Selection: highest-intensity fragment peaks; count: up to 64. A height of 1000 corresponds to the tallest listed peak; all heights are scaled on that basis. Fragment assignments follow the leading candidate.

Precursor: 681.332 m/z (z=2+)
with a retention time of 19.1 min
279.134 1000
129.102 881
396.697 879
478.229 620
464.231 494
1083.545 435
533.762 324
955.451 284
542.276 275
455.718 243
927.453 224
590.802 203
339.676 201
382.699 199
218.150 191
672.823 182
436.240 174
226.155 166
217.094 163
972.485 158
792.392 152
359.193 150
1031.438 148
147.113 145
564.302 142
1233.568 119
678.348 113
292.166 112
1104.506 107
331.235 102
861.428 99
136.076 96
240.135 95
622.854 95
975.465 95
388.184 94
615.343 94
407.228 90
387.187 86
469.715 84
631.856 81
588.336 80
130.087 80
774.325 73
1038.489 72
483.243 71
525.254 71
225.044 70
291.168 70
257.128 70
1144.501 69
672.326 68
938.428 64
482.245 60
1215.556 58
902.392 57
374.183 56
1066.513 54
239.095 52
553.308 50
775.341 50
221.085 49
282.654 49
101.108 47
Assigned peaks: y1 = 147.113; y2 = 218.150; y3 = 331.235; y5 = 588.336; y8 = 861.428; y9 = 975.465; y10 = 1104.506; y11 = 1233.568; b3 = 387.187; b7 = 774.325; b8 = 902.392; b9 = 1031.438; b10 = 1144.501; b11 = 1215.556; y1-H2O = 129.102; y1-NH3 = 130.087; b2-H2O = 240.135; a1 = 101.108; a3 = 359.193; precursor-H2O 2+ = 672.326; precursor-NH3 2+ = 672.823
Suggested sequence: KEENGTDQELAK (high)
Chemical formula: C55H92N16O24
Calculated monoisotopic mass: 1360.6470 Da
Cleavages seen: 9 of 11
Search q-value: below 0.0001
Organism: Mus musculus
Precursor neutral mass: 1360.649 Da
Stretches of unproven order: G5-D7

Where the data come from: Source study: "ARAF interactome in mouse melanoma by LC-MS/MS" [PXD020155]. The biological source of the sample is Mus musculus. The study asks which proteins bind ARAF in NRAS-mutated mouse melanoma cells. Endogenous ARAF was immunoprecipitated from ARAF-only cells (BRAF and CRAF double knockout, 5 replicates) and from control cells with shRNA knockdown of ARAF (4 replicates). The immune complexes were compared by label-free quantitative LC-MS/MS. Sample conditions: strain: NRAS-mutated mouse melanoma cells; material: cultured melanoma cells; medium: HAM F-12 with 10% fetal bovine serum; extract: anti-ARAF immunoprecipitation, on-bead tryptic digest. The proteins underwent trypsin digestion. Instrument = Q Exactive HF-X; fragmentation = HCD.